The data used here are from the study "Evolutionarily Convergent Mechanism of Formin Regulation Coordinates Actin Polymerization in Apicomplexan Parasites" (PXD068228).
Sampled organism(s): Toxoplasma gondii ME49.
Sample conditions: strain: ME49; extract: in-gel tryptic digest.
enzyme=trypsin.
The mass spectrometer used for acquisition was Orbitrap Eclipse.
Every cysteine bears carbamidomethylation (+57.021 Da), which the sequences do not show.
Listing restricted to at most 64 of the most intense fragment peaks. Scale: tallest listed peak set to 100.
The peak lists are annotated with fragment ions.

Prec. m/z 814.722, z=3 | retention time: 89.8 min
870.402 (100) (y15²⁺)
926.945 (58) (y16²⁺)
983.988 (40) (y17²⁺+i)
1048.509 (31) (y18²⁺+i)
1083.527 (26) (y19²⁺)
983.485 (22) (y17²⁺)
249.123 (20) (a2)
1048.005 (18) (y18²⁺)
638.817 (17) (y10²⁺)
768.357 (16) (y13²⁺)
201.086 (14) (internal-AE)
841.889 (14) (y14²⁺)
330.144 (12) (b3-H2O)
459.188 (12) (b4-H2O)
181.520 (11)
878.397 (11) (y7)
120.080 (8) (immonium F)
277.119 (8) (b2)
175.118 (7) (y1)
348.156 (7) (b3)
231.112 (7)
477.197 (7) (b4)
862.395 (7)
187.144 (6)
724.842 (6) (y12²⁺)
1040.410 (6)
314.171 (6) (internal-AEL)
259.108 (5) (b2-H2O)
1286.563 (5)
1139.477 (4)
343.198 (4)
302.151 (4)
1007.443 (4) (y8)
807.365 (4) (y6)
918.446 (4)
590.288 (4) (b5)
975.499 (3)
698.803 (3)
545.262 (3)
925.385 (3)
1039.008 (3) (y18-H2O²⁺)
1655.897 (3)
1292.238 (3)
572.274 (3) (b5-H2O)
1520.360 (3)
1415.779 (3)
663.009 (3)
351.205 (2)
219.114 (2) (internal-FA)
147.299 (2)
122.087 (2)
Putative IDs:
1. EFAELLGFSGDRLEAACQCIR (prob. 0.99)
Mods: only the fixed ones
Chemical formula: C104H164N30O34S2
Matched intensity: 84%
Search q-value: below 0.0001
Protein match: Succinate--CoA ligase [ADP-forming] subunit beta, mitochondrial (TGME49_309752, A0A125YHZ4)
Residues: 250-270
Order not fixed by the main ion series: E1-F2, G10-D11, R12-L13, A16-I20